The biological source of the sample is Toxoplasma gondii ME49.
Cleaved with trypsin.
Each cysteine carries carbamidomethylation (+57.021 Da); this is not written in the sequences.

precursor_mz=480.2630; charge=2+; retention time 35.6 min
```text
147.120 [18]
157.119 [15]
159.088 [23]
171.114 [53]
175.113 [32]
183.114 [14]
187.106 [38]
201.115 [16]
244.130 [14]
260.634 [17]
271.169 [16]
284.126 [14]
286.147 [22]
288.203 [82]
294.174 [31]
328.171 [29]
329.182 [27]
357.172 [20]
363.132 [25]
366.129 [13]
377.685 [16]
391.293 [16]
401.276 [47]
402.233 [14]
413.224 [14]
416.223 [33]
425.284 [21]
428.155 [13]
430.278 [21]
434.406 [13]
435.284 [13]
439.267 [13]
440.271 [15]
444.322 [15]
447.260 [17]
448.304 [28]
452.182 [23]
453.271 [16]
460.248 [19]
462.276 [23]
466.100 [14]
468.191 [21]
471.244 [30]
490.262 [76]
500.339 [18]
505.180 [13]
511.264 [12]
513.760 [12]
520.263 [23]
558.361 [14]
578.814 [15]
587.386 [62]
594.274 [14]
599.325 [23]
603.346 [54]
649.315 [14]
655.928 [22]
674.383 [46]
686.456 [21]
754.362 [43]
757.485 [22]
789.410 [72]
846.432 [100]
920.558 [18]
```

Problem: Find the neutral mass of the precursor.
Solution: 958.511 Da, the result of (m/z minus 1.00728) times 2.

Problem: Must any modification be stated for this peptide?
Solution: No modification to report.

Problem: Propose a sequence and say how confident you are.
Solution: LGDALSDIR - confident

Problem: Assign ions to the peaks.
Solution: 288.20 y2; 490.26 y4; 603.35 y5; 674.38 y6; 789.41 y7; 846.43 y8; 171.11 b2; 329.18 y6-17(2+)
Another precursor seems to contribute: RHPEYAVSVLLR, charge 3, m/z 480.61; its peaks: 520.26 b4; 587.39 y5; 686.46 y6; 754.36 b6; 920.56 y8